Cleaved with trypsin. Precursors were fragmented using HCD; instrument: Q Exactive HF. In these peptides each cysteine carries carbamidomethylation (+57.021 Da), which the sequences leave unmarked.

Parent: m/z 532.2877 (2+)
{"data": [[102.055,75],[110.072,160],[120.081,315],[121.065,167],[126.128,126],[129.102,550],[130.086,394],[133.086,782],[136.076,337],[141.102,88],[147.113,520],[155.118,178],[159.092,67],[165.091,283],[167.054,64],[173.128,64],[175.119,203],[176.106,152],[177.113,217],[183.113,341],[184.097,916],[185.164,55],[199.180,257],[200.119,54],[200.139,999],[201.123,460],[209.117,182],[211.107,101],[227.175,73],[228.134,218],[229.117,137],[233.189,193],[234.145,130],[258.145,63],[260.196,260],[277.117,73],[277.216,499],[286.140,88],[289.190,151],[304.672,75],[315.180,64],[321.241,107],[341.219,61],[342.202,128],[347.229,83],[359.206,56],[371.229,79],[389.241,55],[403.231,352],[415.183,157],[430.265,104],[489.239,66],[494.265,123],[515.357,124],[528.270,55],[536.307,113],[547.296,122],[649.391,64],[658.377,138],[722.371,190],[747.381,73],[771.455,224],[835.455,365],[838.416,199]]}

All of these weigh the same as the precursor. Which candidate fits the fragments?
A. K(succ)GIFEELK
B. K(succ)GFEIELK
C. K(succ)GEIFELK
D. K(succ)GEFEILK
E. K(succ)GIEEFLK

C; K(succ)GEIFELK.

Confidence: firm
Peak labels: 102.055: immonium E; 120.081: immonium F; 129.102: y1-H2O+; 130.086: y1-NH3+; 147.113: y1+; 201.123: a1+; 258.145: a2+; 260.196: y2+; 286.140: b2+; 371.229: y3-H2O+; 389.241: y3+; 415.183: b3+; 528.270: b4+; 536.307: y4+; 649.391: y5+; 835.455: y7+